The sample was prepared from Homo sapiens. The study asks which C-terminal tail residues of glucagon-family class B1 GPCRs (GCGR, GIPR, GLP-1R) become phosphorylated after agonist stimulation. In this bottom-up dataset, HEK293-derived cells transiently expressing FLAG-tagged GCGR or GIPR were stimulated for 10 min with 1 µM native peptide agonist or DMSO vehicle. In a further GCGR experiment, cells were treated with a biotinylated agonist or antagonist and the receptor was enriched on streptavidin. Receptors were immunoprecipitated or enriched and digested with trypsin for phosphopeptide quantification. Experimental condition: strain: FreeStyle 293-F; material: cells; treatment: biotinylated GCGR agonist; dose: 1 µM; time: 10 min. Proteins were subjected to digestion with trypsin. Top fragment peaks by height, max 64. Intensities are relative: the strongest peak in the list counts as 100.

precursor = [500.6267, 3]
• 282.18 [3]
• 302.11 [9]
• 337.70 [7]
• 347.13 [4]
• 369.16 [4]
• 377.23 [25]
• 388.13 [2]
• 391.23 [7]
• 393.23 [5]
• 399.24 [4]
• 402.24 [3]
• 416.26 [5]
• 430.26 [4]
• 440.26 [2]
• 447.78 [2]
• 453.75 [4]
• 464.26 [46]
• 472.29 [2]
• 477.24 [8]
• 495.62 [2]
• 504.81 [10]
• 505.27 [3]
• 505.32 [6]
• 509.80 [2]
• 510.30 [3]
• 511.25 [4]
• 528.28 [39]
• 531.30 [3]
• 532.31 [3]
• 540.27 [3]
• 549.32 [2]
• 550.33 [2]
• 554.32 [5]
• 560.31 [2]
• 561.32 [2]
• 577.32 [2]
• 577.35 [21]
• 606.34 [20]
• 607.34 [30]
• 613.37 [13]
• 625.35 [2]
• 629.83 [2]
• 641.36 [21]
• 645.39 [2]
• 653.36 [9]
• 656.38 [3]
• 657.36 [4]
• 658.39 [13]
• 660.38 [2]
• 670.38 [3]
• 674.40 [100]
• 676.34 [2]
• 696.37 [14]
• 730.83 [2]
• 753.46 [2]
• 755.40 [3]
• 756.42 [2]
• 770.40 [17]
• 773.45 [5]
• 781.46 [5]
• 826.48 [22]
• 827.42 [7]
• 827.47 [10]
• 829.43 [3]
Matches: {"LREELK[+57.0215]PIAFAR": 0.90}
Chemical formula: C68H114N20O18; Monoisotopic mass: 1498.8620 Da; Precursor mass error: -2.5 ppm; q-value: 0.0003; Protein match: Lipoamide acyltransferase component of branched-chain alpha-keto acid dehydrogenase complex, mitochondrial (DBT, P11182); Position in protein: 290-301; Organism: Homo sapiens; Measured neutral mass: 1498.858 Da
Ion assignments: 282.18 int. PIA; 337.70 y6++; 393.23 y3; 399.24 b3; 430.26 y7++; 453.75 b7-NH3++; 464.26 y4; 510.30 b8-NH3++; 511.25 b4-NH3; 528.28 b4; 554.32 b9++; 560.31 y5-NH3; 577.35 y5; 607.34 y10-NH3++; 613.37 a5; 641.36 b5; 657.36 y6-NH3; 674.40 y6; 826.48 b6